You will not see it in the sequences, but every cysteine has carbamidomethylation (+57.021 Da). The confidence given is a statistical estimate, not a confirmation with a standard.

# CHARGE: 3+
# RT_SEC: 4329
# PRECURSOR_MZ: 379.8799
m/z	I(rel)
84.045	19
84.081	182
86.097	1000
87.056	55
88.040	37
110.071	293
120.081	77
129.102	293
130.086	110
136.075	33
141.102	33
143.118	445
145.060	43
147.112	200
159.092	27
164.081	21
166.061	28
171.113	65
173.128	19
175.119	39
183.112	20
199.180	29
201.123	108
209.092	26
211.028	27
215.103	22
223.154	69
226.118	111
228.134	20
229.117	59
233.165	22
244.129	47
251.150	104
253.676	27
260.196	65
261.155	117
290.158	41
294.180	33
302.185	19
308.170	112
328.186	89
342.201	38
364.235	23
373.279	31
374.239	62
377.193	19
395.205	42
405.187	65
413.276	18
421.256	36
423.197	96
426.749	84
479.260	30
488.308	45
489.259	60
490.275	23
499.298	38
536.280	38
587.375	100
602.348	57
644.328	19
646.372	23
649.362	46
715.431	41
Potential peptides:
1) N(deam)GIHIIDLNK - 0.98
Modified residues: deamidation on N1 | Elemental formula: C50H84N14O16 | Precursor error: -1.0 ppm | Matched intensity: 77% | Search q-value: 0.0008 | Neutral mass: 1136.618 Da | Order taken from the database: N1-I3
Fragment ions:
m/z 84.081: Imm-K-NH3
m/z 86.097: Imm-L/I
m/z 87.056: Imm-N
m/z 88.040: a1
m/z 110.071: Imm-H
m/z 129.102: y1-H2O
m/z 130.086: y1-NH3
m/z 143.118: int(GI-CO)
m/z 145.060: a2
m/z 147.112: y1
m/z 171.113: int(GI)
m/z 201.123: int(ID-CO)
m/z 223.154: int(IH-CO)
m/z 228.134: int(LN)
m/z 229.117: int(ID)
m/z 244.129: y2-NH3
m/z 251.150: int(IH)
m/z 261.155: y2
m/z 308.170: int(GIH)
m/z 342.201: int(IID)
m/z 364.235: int(IHI)
m/z 374.239: y3
m/z 395.205: a4
m/z 405.187: b4-H2O
m/z 421.256: int(GIHI)
m/z 423.197: b4
m/z 426.749: y7(2+)
m/z 479.260: int(HIID)
m/z 536.280: b5
m/z 602.348: y5
m/z 649.362: b6
m/z 715.431: y6

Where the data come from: Multi-omics study (metagenomics, metatranscriptomics, metabolomics and metaproteomics) of fecal microbiomes from people with Parkinson's disease, people with idiopathic REM sleep behaviour disorder (a prodrome of Parkinson's disease) and healthy controls. These runs are label-free metaproteomics of stool samples, aimed at functional differences of the gut microbiome between the groups. Digestion: trypsin. Data were collected on Q Exactive HF.